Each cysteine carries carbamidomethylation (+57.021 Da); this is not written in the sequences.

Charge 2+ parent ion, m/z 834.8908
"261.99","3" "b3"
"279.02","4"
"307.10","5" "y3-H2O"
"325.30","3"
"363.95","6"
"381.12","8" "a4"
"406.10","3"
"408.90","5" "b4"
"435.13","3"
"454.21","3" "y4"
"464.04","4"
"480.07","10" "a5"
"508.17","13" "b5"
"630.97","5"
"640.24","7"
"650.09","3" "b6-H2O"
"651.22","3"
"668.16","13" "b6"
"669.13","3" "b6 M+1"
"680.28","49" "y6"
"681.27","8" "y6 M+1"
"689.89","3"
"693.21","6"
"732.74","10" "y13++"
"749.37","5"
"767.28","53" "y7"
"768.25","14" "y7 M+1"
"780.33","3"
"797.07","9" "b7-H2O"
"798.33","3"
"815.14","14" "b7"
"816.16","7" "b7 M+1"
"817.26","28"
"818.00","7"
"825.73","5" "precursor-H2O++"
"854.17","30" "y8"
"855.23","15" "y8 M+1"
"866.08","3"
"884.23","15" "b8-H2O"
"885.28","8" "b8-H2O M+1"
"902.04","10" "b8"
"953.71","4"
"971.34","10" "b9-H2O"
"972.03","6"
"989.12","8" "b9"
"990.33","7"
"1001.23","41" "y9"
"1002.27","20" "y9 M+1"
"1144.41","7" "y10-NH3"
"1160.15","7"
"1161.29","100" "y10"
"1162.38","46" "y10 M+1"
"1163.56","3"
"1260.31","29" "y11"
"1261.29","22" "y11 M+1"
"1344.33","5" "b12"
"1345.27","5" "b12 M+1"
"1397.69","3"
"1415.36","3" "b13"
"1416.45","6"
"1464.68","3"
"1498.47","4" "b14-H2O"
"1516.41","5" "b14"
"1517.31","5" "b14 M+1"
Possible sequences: {"GFGFVCFSSPEEATK(+6.02)": "99%"}
PTMs: a heavy SILAC label on K15 | Theoretical neutral mass: 1667.7597 Da | Precursor error: +4.4 ppm | Matched intensity: 82% | Bonds covered: 12 of 14 | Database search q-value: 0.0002 | Residues the ladder does not order: G1-F2, P10-E11

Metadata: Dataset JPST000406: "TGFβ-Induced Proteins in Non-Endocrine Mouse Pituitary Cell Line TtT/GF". The sample was obtained from Mus musculus. Sample details: strain: TtT/GF; material: cultured cells; silac mix: vehicle (light) and SB431542 TGFβ receptor I inhibitor (heavy); fraction: fraction 4. For digestion, trypsin was used. The experiment used LTQ Orbitrap as its mass spectrometer. Expect fragment mass errors of up to 0.5 m/z.